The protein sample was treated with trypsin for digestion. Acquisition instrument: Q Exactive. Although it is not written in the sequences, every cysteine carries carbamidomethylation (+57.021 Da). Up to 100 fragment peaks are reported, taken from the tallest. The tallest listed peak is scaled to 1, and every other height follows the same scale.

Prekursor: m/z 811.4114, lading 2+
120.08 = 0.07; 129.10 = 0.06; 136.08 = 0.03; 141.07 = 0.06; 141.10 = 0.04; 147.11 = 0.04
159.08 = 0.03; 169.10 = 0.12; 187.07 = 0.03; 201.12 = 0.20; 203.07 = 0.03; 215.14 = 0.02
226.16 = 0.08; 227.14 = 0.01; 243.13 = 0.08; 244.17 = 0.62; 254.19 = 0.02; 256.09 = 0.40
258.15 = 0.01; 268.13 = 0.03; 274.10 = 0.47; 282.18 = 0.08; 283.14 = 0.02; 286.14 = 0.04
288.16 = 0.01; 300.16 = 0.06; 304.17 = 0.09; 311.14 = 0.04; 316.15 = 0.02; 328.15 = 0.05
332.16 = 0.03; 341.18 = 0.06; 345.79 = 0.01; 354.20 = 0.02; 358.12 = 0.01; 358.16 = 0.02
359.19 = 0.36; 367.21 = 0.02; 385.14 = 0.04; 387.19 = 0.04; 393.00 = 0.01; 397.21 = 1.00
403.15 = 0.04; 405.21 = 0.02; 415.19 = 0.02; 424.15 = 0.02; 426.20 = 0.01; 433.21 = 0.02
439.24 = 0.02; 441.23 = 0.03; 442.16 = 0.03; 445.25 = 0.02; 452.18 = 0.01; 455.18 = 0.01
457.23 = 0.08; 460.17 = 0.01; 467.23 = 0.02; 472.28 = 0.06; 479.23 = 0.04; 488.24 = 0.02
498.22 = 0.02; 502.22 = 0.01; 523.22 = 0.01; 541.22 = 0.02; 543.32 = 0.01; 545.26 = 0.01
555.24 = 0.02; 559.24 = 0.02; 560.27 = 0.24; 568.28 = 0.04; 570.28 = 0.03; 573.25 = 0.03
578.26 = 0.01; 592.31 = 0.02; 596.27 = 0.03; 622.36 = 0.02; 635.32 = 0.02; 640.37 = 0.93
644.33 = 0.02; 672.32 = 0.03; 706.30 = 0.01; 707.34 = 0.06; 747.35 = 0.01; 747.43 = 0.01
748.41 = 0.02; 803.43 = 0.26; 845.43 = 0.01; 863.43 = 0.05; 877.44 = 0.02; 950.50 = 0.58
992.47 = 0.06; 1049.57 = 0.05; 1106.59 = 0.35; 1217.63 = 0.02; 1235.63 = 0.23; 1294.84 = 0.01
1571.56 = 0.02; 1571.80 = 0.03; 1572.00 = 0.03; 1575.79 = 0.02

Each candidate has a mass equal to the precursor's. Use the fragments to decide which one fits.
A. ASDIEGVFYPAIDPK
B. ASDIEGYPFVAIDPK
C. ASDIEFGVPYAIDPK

Option: A; peptide: ASDIEGVFYPAIDPK.

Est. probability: 99%
Annotation:
120.08: imm. F
129.10: y1-H2O
136.08: imm. Y
141.07: b2-H2O
141.10: int(PA-CO)
147.11: y1
159.08: b2
169.10: int(PA)
187.07: int(EG)
203.07: int(SD)
215.14: int(IE-CO)
226.16: y2-H2O
227.14: y2-NH3
243.13: int(IE)
244.17: y2
256.09: b3-H2O
268.13: int(EGV-H2O)
274.10: b3
282.18: int(PAI)
283.14: int(FY-CO)
286.14: int(EGV)
300.16: int(IEG)
304.17: int(GVF)
311.14: int(FY)
316.15: int(SDI)
332.16: int(YPA)
341.18: y3-H2O
358.16: int(DIE)
359.19: y3
387.19: b4
397.21: int(PAID)
433.21: int(EGVF)
445.25: int(YPAI)
467.23: int(GVFY)
472.28: y4
479.23: int(FYPA)
498.22: b5-H2O
543.32: y5
545.26: a6
555.24: b6-H2O
573.25: b6
622.36: y6-H2O
640.37: y6
644.33: a7
672.32: b7
803.43: y7
950.50: y8
1049.57: y9
1106.59: y10
1217.63: y11-H2O
1235.63: y11